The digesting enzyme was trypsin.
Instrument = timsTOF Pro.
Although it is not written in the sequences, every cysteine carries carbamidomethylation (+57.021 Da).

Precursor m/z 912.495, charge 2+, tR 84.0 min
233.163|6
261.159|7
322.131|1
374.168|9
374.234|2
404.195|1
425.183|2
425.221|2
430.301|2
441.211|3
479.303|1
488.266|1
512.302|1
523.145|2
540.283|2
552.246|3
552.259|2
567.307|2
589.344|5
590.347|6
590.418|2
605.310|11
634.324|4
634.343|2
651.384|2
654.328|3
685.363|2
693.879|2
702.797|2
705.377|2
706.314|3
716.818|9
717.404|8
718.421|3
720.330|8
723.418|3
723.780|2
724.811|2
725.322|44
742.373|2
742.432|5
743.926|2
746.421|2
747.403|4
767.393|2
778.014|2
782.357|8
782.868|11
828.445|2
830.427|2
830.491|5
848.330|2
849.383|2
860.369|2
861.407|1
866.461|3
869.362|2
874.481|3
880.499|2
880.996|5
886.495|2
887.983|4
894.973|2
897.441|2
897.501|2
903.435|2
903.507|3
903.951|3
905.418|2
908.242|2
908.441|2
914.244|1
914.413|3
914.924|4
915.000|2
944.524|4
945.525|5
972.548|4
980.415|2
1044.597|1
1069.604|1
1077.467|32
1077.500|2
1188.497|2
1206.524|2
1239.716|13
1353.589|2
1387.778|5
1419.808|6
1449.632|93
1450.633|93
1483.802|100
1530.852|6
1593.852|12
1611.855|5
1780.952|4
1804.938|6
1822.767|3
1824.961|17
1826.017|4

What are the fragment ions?
540.283	int(PM(+15.99)PVV)
589.344	y5
651.384	int(PVVNIQ)
654.328	int(PM(+15.99)PVVN)
685.363	y12-NH3²⁺
693.879	y12²⁺
717.404	y6
830.491	y7
880.499	precursor-CH4SO²⁺
880.996	precursor-CH4SO²⁺ 13C
944.524	y8
945.525	y8 13C
1239.716	y11
1419.808	y13-CH4SO
1483.802	y13
1611.855	y14

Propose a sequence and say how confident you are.
#1 (+42.01)-AVQPM(+15.99)PVVNIQPGIFR, 99%

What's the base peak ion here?
m/z 1483.802 is labelled y13, which refers to the last 13 residues (PMPVVNIQPGIFR), charge 1+.

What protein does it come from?
Uncharacterized protein (GSONMT00038675001, A0A060WVS8, Oncorhynchus mykiss), residues 36 to 51; it is shared, with other genes numbering 2.

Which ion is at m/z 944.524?
m/z 944.524 is identified as y8, representing the last 8 residues (NIQPGIFR), charge 1+.

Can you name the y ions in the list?
y5, y6, y7, y8, y11, y12, y13 and y14.